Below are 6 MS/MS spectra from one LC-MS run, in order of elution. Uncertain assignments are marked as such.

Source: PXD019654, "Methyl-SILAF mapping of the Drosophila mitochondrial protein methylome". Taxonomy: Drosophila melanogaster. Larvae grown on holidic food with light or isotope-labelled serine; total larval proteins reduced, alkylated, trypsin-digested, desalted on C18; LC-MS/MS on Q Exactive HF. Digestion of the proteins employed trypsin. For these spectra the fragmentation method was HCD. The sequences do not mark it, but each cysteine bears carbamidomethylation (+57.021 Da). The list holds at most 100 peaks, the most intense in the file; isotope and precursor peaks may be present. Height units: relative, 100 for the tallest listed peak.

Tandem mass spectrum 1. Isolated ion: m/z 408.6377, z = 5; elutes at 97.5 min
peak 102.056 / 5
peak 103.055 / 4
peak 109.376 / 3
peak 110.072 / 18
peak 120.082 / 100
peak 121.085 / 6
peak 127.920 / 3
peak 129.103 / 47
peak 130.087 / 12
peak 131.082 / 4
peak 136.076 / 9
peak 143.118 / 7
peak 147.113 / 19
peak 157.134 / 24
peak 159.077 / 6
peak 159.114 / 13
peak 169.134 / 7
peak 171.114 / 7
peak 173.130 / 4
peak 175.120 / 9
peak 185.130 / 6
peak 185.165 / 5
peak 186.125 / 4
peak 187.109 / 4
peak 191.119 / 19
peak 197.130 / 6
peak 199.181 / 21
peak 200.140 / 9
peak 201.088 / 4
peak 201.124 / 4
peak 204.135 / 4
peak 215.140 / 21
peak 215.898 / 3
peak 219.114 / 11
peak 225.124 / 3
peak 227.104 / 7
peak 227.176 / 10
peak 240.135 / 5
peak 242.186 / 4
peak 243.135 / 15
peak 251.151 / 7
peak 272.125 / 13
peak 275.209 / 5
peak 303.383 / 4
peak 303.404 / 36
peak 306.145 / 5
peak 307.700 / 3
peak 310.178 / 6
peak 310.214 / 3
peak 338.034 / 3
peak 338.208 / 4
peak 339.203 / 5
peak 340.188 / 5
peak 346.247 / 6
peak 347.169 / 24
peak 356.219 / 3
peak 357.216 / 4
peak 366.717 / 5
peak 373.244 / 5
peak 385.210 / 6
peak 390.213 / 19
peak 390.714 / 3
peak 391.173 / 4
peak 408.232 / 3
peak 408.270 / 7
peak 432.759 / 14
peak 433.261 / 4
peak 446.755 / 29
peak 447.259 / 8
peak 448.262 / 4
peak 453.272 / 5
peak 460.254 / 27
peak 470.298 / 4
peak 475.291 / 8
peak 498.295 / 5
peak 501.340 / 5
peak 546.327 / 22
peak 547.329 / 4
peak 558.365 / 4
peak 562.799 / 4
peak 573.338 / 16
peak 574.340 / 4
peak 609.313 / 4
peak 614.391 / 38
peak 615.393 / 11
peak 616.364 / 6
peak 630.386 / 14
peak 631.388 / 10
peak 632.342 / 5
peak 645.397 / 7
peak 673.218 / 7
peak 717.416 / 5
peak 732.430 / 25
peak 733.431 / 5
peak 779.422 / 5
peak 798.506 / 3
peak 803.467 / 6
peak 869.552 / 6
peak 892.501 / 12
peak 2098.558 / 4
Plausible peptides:
* KGGTQHLGLPVFASVAEAKK with an M+1 precursor, 99%
Modifications: none
Species: Drosophila melanogaster
Ions assigned:
- immonium E, 102.06
- immonium H, 110.07
- immonium F, 120.08
- immonium F isotope, 121.09
- y1-H2O, 129.10
- y1-NH3, 130.09
- y1, 147.11
- b2, 186.13
- internal AEA, 272.13
- y2, 275.21
- internal FAS, 306.15
- internal LPV, 310.21
- y3, 346.25
- y7++, 366.72
- b8++, 390.21
- b8++ isotope, 390.71
- b9++, 446.76
- b9++ isotope, 447.26
- y4, 475.29
- y5, 546.33
- y5 isotope, 547.33
- b6, 609.31
- y6, 645.40
- y7, 732.43
- y7 isotope, 733.43
- b8, 779.42
- y8, 803.47
- b9, 892.50

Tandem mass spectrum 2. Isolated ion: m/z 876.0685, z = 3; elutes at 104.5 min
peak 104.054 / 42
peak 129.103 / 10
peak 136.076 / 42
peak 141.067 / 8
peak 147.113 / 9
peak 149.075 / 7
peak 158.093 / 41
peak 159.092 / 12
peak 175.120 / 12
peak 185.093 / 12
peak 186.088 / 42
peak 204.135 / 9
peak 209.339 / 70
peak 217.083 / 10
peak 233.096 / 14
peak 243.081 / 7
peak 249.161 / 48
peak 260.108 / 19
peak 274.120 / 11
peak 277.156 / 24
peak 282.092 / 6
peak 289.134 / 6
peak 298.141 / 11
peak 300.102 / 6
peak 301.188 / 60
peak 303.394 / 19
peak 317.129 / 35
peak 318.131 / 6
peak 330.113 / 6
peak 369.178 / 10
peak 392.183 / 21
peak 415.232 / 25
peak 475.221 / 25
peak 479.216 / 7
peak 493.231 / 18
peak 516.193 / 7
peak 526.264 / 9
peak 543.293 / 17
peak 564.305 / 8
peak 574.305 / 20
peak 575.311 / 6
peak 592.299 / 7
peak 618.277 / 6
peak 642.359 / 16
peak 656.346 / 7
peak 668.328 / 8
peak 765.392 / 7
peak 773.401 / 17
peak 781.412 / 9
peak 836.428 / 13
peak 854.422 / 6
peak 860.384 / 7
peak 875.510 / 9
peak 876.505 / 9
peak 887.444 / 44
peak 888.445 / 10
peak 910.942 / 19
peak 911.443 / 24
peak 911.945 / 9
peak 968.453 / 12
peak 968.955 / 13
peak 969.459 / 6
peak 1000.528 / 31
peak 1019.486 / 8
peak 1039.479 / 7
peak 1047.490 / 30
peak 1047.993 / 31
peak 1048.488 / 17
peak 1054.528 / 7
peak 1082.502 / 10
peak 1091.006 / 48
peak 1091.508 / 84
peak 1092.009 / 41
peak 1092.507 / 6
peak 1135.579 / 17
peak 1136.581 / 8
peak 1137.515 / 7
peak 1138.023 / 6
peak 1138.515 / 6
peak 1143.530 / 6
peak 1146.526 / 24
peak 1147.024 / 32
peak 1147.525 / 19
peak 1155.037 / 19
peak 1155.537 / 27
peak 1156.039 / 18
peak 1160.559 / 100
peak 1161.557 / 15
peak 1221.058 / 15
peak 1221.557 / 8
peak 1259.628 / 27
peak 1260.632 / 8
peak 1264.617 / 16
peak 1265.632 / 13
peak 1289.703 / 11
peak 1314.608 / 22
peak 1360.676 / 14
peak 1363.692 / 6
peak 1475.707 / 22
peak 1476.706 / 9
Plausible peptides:
* NAMQSGTDNVNTWQIEFDNRER with an M+1 precursor, 99%
Modifications: none
Species: Drosophila melanogaster
Ions assigned:
- immonium M, 104.05
- a2, 158.09
- immonium W, 159.09
- y1, 175.12
- b2, 186.09
- a3, 289.13
- b3-NH3, 300.10
- b3, 317.13
- b3 isotope, 318.13
- y4, 574.31
- y4 isotope, 575.31
- y14++, 910.94
- y14++ isotope, 911.44
- y14++ 2nd isotope, 911.95
- y15++, 968.45
- y15++ isotope, 968.96
- y15++ 2nd isotope, 969.46
- y17++, 1047.49
- y17++ isotope, 1047.99
- y17++ 2nd isotope, 1048.49
- y18-NH3++, 1082.50
- y18++, 1091.01
- y18++ isotope, 1091.51
- y18++ 2nd isotope, 1092.01
- y18++ 3rd isotope, 1092.51
- y19-NH3++, 1146.53
- y19-NH3++ isotope, 1147.02
- y19-NH3++ 2nd isotope, 1147.53
- y19++, 1155.04
- y19++ isotope, 1155.54
- y19++ 2nd isotope, 1156.04
- y11-H2O, 1475.71
- y11-H2O isotope, 1476.71

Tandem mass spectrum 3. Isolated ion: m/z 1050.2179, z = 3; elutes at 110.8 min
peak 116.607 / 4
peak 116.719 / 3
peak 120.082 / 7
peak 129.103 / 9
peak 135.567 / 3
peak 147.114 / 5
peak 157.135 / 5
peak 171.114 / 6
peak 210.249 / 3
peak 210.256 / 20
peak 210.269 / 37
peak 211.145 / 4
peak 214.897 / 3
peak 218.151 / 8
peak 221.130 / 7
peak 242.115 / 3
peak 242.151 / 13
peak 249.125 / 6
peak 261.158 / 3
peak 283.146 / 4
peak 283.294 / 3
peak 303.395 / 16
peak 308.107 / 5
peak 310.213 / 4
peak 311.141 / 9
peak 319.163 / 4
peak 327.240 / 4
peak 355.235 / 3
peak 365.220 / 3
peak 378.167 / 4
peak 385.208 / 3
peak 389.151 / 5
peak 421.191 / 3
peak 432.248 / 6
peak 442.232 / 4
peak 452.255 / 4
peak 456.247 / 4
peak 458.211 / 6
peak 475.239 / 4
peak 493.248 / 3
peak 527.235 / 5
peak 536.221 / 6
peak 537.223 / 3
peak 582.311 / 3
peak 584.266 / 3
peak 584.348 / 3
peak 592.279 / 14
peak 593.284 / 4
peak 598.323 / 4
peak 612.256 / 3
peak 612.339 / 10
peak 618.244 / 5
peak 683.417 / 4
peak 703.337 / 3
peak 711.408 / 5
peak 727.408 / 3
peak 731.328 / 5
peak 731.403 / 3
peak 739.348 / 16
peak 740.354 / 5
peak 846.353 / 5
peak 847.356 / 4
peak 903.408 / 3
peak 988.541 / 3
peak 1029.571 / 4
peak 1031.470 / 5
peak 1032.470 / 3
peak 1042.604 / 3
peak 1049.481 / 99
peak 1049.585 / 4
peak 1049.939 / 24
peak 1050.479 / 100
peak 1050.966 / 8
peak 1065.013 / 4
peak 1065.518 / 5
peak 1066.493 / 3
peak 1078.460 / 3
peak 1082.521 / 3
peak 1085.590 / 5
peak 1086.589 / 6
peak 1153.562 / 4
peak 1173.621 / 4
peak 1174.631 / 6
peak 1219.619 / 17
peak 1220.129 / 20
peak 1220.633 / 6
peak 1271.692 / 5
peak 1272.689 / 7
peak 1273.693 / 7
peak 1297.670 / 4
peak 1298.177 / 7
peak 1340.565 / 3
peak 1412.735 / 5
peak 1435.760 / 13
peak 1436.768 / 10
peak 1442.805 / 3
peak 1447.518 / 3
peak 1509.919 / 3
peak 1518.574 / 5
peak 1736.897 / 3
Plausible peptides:
* VAAIEAGVPIVPGTDGPVTTKEEALEFCKK with a sodium ion in place of a proton (+21.982 Da); the site is not settled, 40%
* none of these, 60%
Ions assigned:
- immonium F, 120.08
- y1-H2O, 129.10
- y1, 147.11
- b2, 171.11
- b3, 242.15
- y4-NH3++, 283.15
- a4, 327.24
- b4, 355.24
- y4, 582.31
- a7, 584.35
- b7, 612.34
- a8, 683.42
- b8, 711.41
- y19++, 1065.01
- y19++ isotope, 1065.52
- y9, 1153.56
- y22++, 1219.62
- y22++ isotope, 1220.13
- y22++ 2nd isotope, 1220.63
- y24++, 1297.67
- y24++ isotope, 1298.18
- b15, 1412.74
- y15, 1736.90

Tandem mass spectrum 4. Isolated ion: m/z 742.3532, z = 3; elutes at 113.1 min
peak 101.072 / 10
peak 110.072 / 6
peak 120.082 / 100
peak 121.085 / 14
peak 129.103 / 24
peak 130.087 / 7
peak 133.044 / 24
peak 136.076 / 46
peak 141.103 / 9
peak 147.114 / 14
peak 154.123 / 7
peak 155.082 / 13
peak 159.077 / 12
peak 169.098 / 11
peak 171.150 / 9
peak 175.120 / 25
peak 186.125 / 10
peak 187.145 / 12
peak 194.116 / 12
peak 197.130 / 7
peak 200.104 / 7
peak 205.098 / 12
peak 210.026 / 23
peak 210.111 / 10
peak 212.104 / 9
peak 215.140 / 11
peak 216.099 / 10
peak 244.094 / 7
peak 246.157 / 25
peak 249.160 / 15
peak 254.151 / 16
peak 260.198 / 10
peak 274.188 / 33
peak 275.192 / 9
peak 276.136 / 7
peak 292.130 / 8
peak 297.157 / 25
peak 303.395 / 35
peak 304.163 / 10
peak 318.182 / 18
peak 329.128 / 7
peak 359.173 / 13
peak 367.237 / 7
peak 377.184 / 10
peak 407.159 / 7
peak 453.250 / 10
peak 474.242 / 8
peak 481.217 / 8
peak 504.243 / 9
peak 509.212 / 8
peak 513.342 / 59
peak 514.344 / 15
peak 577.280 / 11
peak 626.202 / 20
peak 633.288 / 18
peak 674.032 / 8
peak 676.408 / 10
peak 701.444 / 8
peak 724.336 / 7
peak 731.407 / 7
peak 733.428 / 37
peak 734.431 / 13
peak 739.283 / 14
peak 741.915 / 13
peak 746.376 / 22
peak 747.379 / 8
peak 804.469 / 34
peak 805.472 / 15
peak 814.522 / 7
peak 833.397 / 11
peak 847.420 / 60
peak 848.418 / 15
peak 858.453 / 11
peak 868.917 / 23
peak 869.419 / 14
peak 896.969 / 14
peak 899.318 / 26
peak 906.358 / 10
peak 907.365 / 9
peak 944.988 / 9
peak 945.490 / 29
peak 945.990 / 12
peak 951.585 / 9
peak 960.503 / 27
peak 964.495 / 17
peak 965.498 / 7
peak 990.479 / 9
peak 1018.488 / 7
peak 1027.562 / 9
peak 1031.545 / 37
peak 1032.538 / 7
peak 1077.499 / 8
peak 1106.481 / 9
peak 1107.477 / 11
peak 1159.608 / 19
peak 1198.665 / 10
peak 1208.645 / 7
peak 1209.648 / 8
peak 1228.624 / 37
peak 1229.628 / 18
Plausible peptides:
* FGLYQDYGTNTCAGYPGVIK with an M+1 precursor, 85%
* FGLYQDYGTN[Deamidated]TCAGYPGVIK, 15%
A deamidated peptide is hard to tell from a heavier isotope of the unmodified one.
Modifications: only the fixed ones
Species: Drosophila melanogaster
Ions assigned for the first candidate:
- immonium Q, 101.07
- immonium F, 120.08
- immonium F isotope, 121.09
- y1-H2O, 129.10
- y1-NH3, 130.09
- immonium C(cam), 133.04
- immonium Y, 136.08
- y1, 147.11
- b2, 205.10
- internal PGV, 254.15
- y2, 260.20
- internal AGY, 292.13
- b3, 318.18
- internal PGVI, 367.24
- internal YQD, 407.16
- y9-NH3++, 474.24
- y5, 513.34
- y5 isotope, 514.34
- y6, 676.41
- b6, 724.34
- y7, 733.43
- y7 isotope, 734.43
- y8, 804.47
- y8 isotope, 805.47
- y9, 964.50
- y9 isotope, 965.50

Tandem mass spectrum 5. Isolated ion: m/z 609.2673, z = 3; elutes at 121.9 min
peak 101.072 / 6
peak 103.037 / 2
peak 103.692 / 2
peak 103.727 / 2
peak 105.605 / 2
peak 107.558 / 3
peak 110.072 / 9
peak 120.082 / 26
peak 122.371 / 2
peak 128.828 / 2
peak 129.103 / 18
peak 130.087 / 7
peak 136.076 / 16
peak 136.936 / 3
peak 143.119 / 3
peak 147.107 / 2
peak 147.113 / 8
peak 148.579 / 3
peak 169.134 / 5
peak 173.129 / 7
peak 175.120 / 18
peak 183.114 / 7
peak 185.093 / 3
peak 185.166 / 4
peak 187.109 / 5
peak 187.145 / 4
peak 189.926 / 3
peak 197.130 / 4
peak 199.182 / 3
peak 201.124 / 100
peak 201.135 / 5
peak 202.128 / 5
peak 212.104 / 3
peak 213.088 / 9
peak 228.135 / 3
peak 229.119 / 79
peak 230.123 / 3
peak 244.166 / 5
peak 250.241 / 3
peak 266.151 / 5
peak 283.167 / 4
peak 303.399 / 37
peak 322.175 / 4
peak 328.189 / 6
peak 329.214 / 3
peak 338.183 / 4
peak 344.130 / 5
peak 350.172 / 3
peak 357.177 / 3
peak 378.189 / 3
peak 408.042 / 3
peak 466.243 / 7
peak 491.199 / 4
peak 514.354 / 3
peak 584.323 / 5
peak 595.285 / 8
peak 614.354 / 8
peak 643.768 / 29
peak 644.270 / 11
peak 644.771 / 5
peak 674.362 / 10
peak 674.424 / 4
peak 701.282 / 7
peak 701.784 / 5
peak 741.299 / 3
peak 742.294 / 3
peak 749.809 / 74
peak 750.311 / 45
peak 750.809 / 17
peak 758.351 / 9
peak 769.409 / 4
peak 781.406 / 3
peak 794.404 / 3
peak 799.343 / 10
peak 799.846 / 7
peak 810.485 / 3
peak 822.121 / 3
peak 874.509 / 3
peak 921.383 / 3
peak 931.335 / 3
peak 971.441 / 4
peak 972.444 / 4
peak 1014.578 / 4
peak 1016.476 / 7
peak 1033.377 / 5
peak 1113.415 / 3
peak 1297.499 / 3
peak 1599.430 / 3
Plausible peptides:
* DLVPDMNNFYEQYR and a sodium ion in place of a proton (+21.982 Da), position not fixed by the fragments, 90%
Species: Drosophila melanogaster
Ions assigned:
- immonium Q, 101.07
- immonium F, 120.08
- immonium Y, 136.08
- internal VP-CO, 169.13
- y1, 175.12
- internal VP, 197.13
- a2, 201.12
- a2 isotope, 202.13
- b2, 229.12
- b2 isotope, 230.12
- b3, 328.19
- y2, 338.18
- y3, 466.24
- y4, 595.29
- y10++, 701.28
- y10++ isotope, 701.78
- y11-NH3++, 741.30
- y11++, 749.81
- y11++ isotope, 750.31
- y11++ 2nd isotope, 750.81
- y5, 758.35
- y12++, 799.34
- y12++ isotope, 799.85
- b8, 921.38

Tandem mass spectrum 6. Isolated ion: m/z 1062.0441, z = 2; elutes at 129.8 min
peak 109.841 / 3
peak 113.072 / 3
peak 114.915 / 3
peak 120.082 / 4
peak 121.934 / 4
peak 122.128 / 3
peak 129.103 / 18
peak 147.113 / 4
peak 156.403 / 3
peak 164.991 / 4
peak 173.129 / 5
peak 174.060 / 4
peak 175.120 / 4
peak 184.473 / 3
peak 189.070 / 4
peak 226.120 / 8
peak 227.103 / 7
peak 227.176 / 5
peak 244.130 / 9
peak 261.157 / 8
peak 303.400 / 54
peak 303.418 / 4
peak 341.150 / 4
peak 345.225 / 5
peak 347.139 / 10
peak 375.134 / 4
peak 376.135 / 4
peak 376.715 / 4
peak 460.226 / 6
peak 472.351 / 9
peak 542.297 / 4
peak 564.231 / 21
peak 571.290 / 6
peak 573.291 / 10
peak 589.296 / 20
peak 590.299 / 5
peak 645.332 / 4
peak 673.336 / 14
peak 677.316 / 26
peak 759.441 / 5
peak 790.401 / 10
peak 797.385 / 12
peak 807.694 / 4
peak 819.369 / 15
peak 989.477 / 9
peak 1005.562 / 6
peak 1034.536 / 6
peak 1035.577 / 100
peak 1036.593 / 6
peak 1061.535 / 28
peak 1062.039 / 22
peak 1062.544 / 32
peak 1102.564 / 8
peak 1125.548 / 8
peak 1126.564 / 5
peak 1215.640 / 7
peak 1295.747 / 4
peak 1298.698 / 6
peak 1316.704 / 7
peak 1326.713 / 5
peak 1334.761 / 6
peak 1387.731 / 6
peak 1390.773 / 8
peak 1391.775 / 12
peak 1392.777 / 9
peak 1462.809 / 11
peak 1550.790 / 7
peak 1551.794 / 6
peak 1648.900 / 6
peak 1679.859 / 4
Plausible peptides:
* SLDKEYATIIGIPEFYNK + a sodium ion in place of a proton (+21.982 Da) (site open), 90%
Ions assigned:
- immonium F, 120.08
- y1-H2O, 129.10
- y1, 147.11
- a2, 173.13
- y2-NH3, 244.13
- y2, 261.16
- y4, 571.29
- b5, 573.29
- y6, 819.37
- y8, 989.48
- parent++, 1062.04
- parent++ isotope, 1062.54
- y9, 1102.56
- y10, 1215.64
- y11, 1316.70
- y12, 1387.73
- y13, 1550.79
- y13 isotope, 1551.79